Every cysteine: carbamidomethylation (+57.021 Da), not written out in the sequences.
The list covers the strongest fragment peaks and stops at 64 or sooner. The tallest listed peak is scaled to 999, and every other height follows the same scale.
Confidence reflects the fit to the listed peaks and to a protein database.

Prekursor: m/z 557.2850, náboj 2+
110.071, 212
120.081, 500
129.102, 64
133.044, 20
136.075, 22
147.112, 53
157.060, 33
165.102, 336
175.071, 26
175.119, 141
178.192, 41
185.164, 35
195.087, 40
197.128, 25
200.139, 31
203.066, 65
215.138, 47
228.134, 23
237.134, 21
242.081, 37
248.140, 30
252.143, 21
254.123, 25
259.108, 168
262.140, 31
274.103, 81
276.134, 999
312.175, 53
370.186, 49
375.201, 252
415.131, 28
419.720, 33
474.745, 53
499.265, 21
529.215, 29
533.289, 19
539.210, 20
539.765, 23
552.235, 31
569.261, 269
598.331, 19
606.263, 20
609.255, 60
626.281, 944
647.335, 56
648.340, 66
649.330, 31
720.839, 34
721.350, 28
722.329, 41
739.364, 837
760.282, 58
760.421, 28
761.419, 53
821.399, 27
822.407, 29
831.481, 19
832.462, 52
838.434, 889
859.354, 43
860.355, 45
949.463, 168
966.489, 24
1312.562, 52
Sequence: FQVLGPCHR (firm)
Formula: C49H76N16O12S | Theoretical neutral mass: 1112.5549 Da | Bonds covered: 7 of 8 | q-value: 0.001
Peaks accounted for: immonium H at 110.071, immonium F at 120.081, immonium C(cam) at 133.044, y1 at 175.119, internal QV-28 at 200.139, internal QV at 228.134, a2 at 248.140, b2-17 at 259.108, b2 at 276.134, y2 at 312.175, y6(2+) at 370.186, b3 at 375.201, y7(2+) at 419.720, y4-17 at 552.235, y4 at 569.261, y5-17 at 609.255, y5 at 626.281, y6 at 739.364, y7-17 at 821.399, y7 at 838.434, y8-17 at 949.463, y8 at 966.489

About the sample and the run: Sample conditions: material: cells. The protein sample was treated with trypsin for digestion. Acquisition was done on Orbitrap Fusion Lumos.